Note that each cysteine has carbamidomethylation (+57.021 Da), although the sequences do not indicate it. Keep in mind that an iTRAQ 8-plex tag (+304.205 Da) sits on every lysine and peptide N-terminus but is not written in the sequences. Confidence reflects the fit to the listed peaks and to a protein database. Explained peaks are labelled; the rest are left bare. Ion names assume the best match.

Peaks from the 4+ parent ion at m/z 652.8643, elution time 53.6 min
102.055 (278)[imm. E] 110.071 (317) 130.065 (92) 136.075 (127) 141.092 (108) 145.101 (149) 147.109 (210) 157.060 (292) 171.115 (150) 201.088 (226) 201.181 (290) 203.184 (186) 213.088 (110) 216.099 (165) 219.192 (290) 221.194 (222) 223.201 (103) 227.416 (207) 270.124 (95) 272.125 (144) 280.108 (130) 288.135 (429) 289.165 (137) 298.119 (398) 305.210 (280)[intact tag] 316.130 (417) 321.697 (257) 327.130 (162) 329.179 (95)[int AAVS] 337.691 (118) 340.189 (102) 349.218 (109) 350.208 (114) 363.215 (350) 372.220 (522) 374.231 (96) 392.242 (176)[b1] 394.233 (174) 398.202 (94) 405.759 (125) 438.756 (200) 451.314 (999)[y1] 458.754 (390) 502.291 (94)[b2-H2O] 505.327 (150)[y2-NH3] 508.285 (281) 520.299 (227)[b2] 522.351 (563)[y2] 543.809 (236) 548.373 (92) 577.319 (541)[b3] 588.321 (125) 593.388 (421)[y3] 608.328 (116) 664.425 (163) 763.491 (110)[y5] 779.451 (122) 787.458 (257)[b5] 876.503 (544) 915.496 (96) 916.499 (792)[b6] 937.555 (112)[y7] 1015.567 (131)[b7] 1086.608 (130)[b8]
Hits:
1. SQGPLEVAEAAVSQSSGLAAK, probability 99%
Elemental formula: C98[13C]14H190N30[15N]2O38
Theoretical neutral mass: 2607.4329 Da
Mass error: -1.8 ppm
Intensity explained: 36%
Protein match: Core histone macro-H2A (MACROH2A2, A0A452DK99)
Observed mass: 2607.428 Da
Order not fixed by the main ion series: P4-L5, E9-Q14, G17-L18

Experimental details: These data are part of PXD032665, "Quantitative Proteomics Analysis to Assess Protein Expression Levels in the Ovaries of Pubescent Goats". The specimen is from Capra hircus. Experimental condition: strain: Anhui white goat; material: ovary; itraq mix: prepubertal and pubertal ovaries. Proteolysis was carried out with trypsin. The instrument used was Q Exactive HF.